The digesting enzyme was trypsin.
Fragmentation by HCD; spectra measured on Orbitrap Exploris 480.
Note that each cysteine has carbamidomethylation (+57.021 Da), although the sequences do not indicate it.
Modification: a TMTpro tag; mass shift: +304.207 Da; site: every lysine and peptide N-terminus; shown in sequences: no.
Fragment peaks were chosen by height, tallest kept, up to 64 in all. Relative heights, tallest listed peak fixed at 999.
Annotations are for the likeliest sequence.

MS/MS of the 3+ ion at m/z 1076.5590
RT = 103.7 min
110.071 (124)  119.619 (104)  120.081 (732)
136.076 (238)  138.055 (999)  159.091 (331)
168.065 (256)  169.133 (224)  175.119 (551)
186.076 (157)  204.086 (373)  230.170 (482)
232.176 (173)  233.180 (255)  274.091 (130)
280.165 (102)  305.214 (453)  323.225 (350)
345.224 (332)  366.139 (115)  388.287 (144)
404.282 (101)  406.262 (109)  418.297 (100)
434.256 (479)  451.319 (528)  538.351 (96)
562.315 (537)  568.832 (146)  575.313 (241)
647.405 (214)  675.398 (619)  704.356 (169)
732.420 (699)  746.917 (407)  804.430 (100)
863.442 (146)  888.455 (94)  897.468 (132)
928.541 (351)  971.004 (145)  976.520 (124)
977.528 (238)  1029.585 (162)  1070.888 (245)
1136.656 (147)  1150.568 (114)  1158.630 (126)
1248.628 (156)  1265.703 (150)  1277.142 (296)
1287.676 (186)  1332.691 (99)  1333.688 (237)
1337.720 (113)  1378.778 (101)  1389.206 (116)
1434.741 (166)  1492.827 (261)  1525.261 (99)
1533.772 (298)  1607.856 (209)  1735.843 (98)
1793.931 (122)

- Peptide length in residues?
  22 residues.

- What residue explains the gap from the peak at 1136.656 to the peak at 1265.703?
  Difference 129.047, in line with glutamate (E) (residue mass 129.043).

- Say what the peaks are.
  175.119 = y(1) | 345.224 = y(3) | 575.313 = y(5) | 704.356 = y(6) | 1136.656 = y(7) | 568.832 = y(7)^2+ | 1265.703 = y(8) | 1378.778 = y(9) | 1492.827 = y(10) | 746.917 = y(10)^2+ | 1607.856 = y(11) | 804.430 = y(11)^2+ | 1793.931 = y(12) | 897.468 = y(12)^2+ | 971.004 = y(13)^2+ | 1150.568 = y(16)^2+ | 1248.628 = y(18)^2+ | 1277.142 = y(19)^2+ | 1333.688 = y(20)^2+ | 434.256 = b(1) | 562.315 = b(2) | 675.398 = b(3) | 732.420 = b(4) | 928.541 = b(6) | 1029.585 = b(7) | 1158.630 = b(8) | 1287.676 = b(9) | 1434.741 = b(10) | 1735.843 = b(12) | 1389.206 = y(21)-NH3^2+ | 406.262 = a(1) | 647.405 = a(3) | 1070.888 = precursor-NH3^3+ | 120.081 = immonium F | 159.091 = immonium W | 305.214 = intact tag

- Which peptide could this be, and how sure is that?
  EQLGPVTQ(+0.98)EFWDNLEKETEGLR
Confidence in the match: 99%

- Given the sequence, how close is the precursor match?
  Error -2.8 ppm vs. calculated m/z 1076.5620.

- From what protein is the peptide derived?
  Apolipoprotein A-I (APOA1, P02647), residues 86 to 107.

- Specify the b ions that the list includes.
  b1, b2, b3, b4, b6, b7, b8, b9, b10 and b12.